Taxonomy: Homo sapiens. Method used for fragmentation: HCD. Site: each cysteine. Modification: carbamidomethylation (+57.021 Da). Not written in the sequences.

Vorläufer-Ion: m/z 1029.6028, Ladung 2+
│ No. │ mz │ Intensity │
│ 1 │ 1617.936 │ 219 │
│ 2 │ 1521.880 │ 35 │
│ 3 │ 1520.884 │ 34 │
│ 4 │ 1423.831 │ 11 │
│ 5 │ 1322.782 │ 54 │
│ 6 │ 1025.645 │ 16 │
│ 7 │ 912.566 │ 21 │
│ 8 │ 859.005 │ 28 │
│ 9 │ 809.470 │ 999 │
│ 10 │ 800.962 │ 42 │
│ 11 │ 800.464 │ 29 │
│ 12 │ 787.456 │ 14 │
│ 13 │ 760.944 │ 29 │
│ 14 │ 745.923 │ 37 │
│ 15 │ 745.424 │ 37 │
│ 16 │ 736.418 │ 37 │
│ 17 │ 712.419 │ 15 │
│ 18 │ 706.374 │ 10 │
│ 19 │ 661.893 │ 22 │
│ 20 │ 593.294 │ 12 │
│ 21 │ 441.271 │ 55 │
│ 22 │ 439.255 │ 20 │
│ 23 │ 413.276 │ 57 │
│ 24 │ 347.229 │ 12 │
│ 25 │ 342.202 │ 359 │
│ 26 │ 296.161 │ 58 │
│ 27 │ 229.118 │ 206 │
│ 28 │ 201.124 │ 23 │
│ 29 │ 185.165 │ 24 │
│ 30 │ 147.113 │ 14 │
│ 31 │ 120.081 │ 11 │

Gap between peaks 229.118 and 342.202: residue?
With a residue mass of 113.084, leucine or isoleucine (L/I) matches the gap of 113.084.

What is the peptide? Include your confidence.
VELVPPTPAEIPRAIQSLK, confident, 99%

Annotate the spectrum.
y1 147.113, a2 201.124, b2 229.118, int. PPT 296.161, b3 342.202, y3 347.229, a4 413.276, int. ELVP 439.255, b4 441.271, int. PPTPAE 593.294, y12^2 661.893, y13^2 712.419, b7 736.418, y14^2 760.944, y15-H2O^2 800.464, y15-NH3^2 800.962, y15^2 809.470, y16^2 859.005, y8 912.566, y9 1025.645, y12 1322.782, y13 1423.831, y14 1520.884, y14 13C 1521.880, y15 1617.936

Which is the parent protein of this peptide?
ATP synthase subunit g 2, mitochondrial (ATP5MGL, Q7Z4Y8), residues 36 to 54 (other genes whose proteins hold it: 1).

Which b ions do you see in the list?
b2, b3, b4 and b7.

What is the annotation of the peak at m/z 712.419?
m/z 712.419: y13^2, the last 13 residues (TPAEIPRAIQSLK), charge 2+.

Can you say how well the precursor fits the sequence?
Error in ppm: +1.2 (calculated m/z 1029.6015).